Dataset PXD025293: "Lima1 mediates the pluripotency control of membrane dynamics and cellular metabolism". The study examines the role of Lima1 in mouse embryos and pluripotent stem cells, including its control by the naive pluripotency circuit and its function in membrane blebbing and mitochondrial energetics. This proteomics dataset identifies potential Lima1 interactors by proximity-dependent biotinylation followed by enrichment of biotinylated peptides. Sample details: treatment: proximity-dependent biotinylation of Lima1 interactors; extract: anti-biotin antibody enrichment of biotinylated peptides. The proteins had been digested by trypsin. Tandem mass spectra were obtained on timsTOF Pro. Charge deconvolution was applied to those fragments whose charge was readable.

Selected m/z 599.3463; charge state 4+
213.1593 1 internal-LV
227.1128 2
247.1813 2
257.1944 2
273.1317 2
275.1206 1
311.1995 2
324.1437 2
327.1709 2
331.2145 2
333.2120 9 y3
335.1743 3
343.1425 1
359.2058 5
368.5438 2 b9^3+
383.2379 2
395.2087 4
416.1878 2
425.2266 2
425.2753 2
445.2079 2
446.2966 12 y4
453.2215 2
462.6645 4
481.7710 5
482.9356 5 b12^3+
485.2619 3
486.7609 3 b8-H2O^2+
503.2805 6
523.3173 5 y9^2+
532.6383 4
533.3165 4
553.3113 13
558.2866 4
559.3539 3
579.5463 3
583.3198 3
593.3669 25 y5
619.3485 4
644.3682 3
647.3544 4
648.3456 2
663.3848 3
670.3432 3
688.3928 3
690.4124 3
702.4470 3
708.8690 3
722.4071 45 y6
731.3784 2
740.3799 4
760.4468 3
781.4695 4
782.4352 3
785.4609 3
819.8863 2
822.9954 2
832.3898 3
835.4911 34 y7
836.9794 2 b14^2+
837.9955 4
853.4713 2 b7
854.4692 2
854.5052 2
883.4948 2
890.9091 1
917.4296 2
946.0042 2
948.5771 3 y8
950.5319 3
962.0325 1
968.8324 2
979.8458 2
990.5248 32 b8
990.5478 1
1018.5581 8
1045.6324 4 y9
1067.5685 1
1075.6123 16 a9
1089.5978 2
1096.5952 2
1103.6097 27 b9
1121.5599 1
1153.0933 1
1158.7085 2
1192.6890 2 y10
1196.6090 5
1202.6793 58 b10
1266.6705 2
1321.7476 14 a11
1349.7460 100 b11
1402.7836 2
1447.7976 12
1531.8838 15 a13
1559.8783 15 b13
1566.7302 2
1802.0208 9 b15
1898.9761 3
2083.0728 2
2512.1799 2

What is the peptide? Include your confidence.
IAHFLDRHLVFPLLEFLSVK, 0.99

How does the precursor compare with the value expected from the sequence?
Calculated m/z: 599.3479; error: -2.6 ppm.